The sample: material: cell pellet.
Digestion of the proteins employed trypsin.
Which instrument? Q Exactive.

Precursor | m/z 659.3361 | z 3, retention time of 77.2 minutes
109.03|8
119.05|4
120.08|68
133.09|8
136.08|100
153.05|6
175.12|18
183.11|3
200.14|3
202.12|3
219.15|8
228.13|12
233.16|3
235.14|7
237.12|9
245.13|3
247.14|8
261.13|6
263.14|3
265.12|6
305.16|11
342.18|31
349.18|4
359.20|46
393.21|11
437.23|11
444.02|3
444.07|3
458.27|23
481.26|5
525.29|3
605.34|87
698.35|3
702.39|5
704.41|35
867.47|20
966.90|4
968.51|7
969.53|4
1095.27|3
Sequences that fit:
1. LNNLQDYFTYVFVPSR - near certain
Formula: C93H134N22O26 | Calculated monoisotopic mass: 1974.9840 Da | Mass error: +1.3 ppm | Share of listed intensity explained: 82% | Bonds covered: 10 of 15 | From protein: Lipoprotein (FUT82_09020, A0A0B7GX95) | Protein positions: 134-149 | Residues whose order the peaks leave open: L1-N2, L4-D6, Y7-F8, P14-S15
Identified fragments: 120.08 -> immonium F | 136.08 -> immonium Y | 175.12 -> y1 | 200.14 -> a2 | 219.15 -> internal VF-CO | 228.13 -> b2 | 235.14 -> internal YV-CO | 237.12 -> internal TY-CO | 245.13 -> y2-NH3 | 247.14 -> internal VF | 263.14 -> internal YV | 265.12 -> internal TY | 342.18 -> b3 | 359.20 -> y3 | 458.27 -> y4 | 605.34 -> y5 | 698.35 -> b6 | 704.41 -> y6 | 867.47 -> y7 | 968.51 -> y8